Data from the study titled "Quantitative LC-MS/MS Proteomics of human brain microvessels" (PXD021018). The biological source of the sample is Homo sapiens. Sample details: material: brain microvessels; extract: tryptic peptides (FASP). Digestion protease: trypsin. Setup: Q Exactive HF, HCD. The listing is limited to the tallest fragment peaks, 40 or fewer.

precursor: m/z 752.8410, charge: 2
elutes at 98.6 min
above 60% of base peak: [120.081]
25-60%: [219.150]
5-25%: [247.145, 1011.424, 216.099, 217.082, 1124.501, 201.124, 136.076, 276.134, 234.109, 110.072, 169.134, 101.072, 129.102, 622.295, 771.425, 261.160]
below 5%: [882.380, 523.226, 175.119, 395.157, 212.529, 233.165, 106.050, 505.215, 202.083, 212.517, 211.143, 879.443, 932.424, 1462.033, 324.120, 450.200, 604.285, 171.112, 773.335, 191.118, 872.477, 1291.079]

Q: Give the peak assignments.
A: 101.07 Imm-Q | 106.05 y1 | 110.07 Imm-H | 120.08 Imm-F | 216.10 y2-H2O | 217.08 y2-NH3 | 233.17 internal LF-CO | 234.11 y2 | 261.16 internal LF | 276.13 internal FQ | 505.22 b4-H2O | 523.23 b4 | 604.29 b5-H2O | 622.30 b5 | 882.38 b7 | 1011.42 b8 | 1124.50 b9

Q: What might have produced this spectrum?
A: EQQHVMEELFQS, 0.99

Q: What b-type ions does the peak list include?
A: b4, b5, b7, b8 and b9.